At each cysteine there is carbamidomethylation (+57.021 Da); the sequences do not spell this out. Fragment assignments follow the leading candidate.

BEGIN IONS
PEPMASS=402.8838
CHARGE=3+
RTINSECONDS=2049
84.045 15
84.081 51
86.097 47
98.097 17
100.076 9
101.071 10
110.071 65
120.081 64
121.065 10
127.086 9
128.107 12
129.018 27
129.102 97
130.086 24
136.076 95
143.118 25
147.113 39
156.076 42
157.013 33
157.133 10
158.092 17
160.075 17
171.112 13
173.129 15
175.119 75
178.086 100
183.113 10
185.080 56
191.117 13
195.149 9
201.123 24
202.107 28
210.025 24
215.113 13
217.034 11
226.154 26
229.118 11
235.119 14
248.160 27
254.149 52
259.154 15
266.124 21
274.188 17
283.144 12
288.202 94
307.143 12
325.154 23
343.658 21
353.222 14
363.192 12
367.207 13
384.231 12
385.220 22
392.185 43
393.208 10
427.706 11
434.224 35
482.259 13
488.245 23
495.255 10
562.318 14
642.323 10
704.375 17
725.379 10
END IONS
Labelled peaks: 147.11 [y1] | 248.16 [y2] | 434.22 [y4] | 562.32 [y5] | 725.38 [y6] | 363.19 [y6²⁺] | 254.15 [b2] | 353.22 [b3] | 482.26 [b4] | 129.10 [y1-H2O] | 130.09 [y1-NH3] | 98.10 [a1] | 226.15 [a2] | 84.05 [imm(E-H2O)] | 84.08 [imm(K-NH3)] | 101.07 [imm(Q)] | 136.08 [imm(Y)]
Proposed sequence: [+26.0157]-VQVEYKGETK - 0.90
Mods: an acetaldehyde adduct on the N-terminus; Precursor mass error: +0.3 ppm; Matched intensity: 32%; Bond coverage: 7 of 9; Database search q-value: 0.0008; Source protein: Heat shock cognate 71 kDa protein (Hspa8, P63017); Position in protein: 103-112; Observed mass: 1205.630 Da

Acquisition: The material is from Mus musculus. Digestion: trypsin. Spectra were acquired by HCD fragmentation.